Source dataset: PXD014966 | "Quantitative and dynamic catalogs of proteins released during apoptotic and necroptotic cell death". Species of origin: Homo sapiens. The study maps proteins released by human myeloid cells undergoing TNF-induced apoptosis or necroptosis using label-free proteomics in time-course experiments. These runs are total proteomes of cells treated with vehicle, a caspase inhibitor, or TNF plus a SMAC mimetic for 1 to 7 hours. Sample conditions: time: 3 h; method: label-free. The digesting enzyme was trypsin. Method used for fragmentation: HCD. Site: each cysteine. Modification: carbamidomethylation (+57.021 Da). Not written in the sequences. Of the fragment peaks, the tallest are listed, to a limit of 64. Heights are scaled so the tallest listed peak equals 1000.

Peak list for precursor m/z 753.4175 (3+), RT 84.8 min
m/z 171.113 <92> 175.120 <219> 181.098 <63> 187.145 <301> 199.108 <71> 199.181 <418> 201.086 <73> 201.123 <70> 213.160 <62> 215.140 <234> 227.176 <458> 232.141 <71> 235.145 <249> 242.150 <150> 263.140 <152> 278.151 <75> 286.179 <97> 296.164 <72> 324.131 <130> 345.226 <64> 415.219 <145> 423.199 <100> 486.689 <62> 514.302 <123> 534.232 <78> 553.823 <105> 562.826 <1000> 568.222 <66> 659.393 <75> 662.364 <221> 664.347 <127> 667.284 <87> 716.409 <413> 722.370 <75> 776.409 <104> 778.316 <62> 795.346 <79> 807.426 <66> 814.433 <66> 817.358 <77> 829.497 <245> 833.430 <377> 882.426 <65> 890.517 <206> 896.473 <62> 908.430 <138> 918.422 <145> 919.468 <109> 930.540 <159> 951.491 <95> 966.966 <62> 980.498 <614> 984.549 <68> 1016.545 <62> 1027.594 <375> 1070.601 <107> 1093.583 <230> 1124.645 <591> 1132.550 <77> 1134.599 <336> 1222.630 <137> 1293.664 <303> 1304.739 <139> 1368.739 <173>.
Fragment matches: 175.120 [y1 +R], 232.141 [y2 +G], 345.226 [y3 +L], 659.393 [y6 +TNV], 716.409 [y7 +G], 829.497 [y8 +L], 930.540 [y9 +T], 1027.594 [y10 +P], 514.302 [y10++], 1124.645 [y11 +P], 562.826 [y11++], 1368.739 [y13 +PM[+15.9949]], 1016.545 [y19++], 227.176 [b2 +LL], 890.517 [b8], 1134.599 [b10 +PM[+15.9949]], 553.823 [y11-H2O++], 1304.739 [y13-CH4SO], 951.491 [y18-NH3++], 1070.601 [b10-CH4SO], 199.181 [a2], 171.113 [internal LG], 181.098 [internal PT-H2O], 187.145 [internal TL-CO], 199.108 [internal PT], 213.160 [internal VL], 215.140 [internal TL], 242.150 [internal IQ], 278.151 [internal PPT-H2O], 296.164 [internal PPT], 324.131 [internal GHE], 423.199 [internal VGHE]
What it could be:
1. LLIQVGHEPM[+15.9949]PPTLGTNVLGR (confidence 99%)
Modifications: oxidation on M10
Elemental formula: C100H168N28O29S
Monoisotopic mass: 2257.2253 Da
Matched intensity: 61%
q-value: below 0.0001
Protein: Mitochondrial carrier homolog 1 (MTCH1, Q9NZJ7)
Protein positions: 104-124
Taxon: Homo sapiens